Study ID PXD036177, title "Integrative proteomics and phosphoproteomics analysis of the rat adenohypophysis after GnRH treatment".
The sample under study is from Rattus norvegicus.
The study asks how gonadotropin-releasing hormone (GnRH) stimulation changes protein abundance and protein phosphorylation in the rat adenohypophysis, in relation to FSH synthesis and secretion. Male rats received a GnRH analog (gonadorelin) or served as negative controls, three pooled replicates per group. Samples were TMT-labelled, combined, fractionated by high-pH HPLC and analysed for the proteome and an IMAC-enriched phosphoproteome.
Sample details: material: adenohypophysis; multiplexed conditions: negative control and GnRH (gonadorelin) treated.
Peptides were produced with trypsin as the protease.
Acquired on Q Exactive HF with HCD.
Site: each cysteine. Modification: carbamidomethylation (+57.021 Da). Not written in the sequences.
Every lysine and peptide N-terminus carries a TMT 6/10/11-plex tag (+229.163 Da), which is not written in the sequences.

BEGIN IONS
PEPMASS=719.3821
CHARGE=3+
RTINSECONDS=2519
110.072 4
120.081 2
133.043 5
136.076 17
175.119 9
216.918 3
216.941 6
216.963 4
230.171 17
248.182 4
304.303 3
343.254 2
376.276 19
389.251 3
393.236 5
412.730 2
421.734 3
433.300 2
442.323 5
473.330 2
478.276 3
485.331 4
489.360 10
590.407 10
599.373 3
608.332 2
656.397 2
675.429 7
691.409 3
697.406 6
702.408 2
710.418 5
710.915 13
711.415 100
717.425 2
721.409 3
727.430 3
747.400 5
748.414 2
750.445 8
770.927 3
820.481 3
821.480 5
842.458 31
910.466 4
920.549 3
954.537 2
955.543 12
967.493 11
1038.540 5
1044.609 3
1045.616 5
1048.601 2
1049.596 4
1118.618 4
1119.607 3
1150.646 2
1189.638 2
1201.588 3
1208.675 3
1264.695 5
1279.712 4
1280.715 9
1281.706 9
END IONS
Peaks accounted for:
y1 376.276
y2 489.360
y3 590.407
y4 750.445
y5 910.466
y6 967.493
y7 1038.540
y8 1201.588
b3 485.331
b4 599.373
b5 656.397
b6 727.430
b7 842.458
b8 955.543
b9 1118.618
b10 1189.638
imm(C(cam)) 133.043
imm(Y) 136.076
tag ion 230.171
Assignment: AALNGADIYAGCCTLK (very high, 99%)
PTMs: only the fixed ones
Chemical formula: C87[13C]8H156N22[15N]2O28S2
Error: +3.4 ppm
Share of listed intensity explained: 38%
Backbone bonds with an ion: 13 of 15
Residues the ladder does not order: A1-L3
Probable second peptide in the scan: YSQLVVETIR (2+, m/z 718.92): y1 175.119, y3 389.251, b4 721.409, b5 820.481, y9 1044.609